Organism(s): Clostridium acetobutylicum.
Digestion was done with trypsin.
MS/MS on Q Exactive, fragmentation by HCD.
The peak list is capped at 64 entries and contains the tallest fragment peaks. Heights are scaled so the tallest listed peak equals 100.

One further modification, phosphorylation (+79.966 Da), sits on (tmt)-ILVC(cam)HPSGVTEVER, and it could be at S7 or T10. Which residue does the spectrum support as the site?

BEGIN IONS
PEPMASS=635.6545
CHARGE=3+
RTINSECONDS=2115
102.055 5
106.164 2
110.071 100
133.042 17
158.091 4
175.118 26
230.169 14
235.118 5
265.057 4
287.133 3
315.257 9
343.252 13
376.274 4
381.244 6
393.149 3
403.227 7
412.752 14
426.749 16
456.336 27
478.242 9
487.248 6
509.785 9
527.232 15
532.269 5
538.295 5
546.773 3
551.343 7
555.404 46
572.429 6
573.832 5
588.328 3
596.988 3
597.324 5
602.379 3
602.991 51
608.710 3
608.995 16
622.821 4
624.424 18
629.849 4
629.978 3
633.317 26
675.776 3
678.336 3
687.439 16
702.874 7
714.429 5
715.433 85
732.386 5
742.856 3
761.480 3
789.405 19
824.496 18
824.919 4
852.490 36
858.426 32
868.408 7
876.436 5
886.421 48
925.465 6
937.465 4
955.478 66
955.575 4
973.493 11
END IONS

ion(s): y5 at 633.317, y6 at 732.386 and y7 at 789.405 | fits: S7 | does not fit: T10. The site is S7, that is, (tmt)-ILVC(cam)HPS(ph)GVTEVER.

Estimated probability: 99%
Peak identities: 102.055: E immonium, 110.071: H immonium, 133.042: C(cam) immonium, 158.091: y1-NH3, 175.118: y1, 230.169: intact tag, 235.118: int. HP, 265.057: int. PS(ph), 287.133: y2-NH3, 315.257: a1, 343.252: b1, 403.227: y3, 426.749: b5 2+, 456.336: b2, 478.242: y9-H3PO4 2+, 509.785: b7-H3PO4 2+, 527.232: y9 2+, 532.269: y4, 538.295: b8-H3PO4 2+, 546.773: y10-H3PO4 2+, 555.404: b3, 602.991: precursor-H3PO4 3+, 629.978: precursor-NH3 3+, 633.317: y5, 675.776: y11 2+, 678.336: b10-H2O 2+, 687.439: a4, 702.874: b11-H3PO4 2+, 715.433: b4, 732.386: y6, 742.856: b11-H2O 2+, 789.405: y7, 824.496: a5, 852.490: b5, 858.426: y8-H3PO4, 955.478: y9-H3PO4